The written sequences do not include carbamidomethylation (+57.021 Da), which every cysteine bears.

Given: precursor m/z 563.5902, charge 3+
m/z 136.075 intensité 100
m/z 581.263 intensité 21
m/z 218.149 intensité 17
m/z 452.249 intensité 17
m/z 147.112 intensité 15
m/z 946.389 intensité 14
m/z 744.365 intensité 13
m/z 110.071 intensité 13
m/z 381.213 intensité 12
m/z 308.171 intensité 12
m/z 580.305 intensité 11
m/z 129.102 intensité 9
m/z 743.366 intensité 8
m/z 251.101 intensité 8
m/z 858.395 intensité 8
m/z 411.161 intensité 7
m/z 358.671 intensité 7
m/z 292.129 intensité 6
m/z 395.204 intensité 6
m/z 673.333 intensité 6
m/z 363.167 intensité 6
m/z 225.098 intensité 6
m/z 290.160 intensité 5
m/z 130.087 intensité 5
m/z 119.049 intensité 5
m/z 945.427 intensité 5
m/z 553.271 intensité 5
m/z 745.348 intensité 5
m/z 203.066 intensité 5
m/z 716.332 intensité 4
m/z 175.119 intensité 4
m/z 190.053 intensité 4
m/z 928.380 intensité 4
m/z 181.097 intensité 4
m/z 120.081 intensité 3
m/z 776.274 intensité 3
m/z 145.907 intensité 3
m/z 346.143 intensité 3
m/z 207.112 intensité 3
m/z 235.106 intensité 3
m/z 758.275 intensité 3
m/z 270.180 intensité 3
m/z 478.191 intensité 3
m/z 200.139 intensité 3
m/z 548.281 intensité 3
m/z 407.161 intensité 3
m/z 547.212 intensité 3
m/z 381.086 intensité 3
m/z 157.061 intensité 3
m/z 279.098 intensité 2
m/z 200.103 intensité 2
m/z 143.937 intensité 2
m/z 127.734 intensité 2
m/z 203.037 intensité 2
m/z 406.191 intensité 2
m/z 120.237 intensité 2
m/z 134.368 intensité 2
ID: AVHSGEYSDYQAYAK - 99%
Mods: none
Chemical formula: C75H105N19O26
Monoisotopic mass: 1687.7478 Da
Mass error: +0.6 ppm
Share of listed intensity explained: 78%
Measured neutral mass: 1687.749 Da
Fragment ions: 110.07: Imm-H | 129.10: y1-18 | 130.09: y1-17 | 136.08: Imm-Y | 147.11: y1 | 200.10: QA internal | 200.14: y2-18 | 203.07: SD internal | 207.11: AY-28 internal | 218.15: y2 | 225.10: HS internal | 235.11: AY internal | 251.10: YS internal | 279.10: DY internal | 290.16: b3-18 | 292.13: YQ internal | 308.17: b3 | 363.17: YQA internal | 381.21: y3 | 395.20: b4 | 411.16: HSGE internal | 452.25: y4 | 478.19: DYQA internal | 553.27: a6 | 580.31: y5 | 581.26: b6 | 743.37: y6 | 858.40: y7 | 928.38: b9-18 | 945.43: y8 | 946.39: b9

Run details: Digested with trypsin. Instrument: Q Exactive, HCD.